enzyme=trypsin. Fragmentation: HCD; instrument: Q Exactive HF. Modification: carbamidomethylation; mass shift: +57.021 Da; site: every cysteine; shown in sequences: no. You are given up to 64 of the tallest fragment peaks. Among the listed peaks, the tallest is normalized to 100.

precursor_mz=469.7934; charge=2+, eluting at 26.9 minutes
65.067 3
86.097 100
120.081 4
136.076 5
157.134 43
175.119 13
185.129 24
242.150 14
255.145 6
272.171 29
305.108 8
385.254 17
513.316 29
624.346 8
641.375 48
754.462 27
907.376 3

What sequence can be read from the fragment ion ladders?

A neutral mass of 937.572 Da follows from the precursor at m/z 469.7934 with charge 2+.

y ions read from the C-terminal end; the starting point is water plus a proton (19.018):
y1 175.119: +156.101 = R
y2 272.171: +97.052 = P
y3 385.254: +113.083 = L/I
y4 513.316: +128.062 = Q
y5 641.375: +128.059 = Q
y6 754.462: +113.087 = L/I
Last y ion to whole peptide (MH+): 184.12 = a gap (could be A + L/I, in either order)

Sequence with mass gaps: [184.12]LQQLPR. I and L are not distinguished.

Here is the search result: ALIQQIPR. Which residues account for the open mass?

- AL: calculated 184.121, observed 184.12
The whole peptide comes to 937.571 Da, against 937.572 measured.

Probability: 99%
Annotation: 86.097 is Imm-L/I, 641.375 is y5, 157.134 is a2, 272.171 is y2, 513.316 is y4, 754.462 is y6, 185.129 is b2, 385.254 is y3, 242.150 is int IQ, 175.119 is y1, 624.346 is y5-NH3, 255.145 is y2-NH3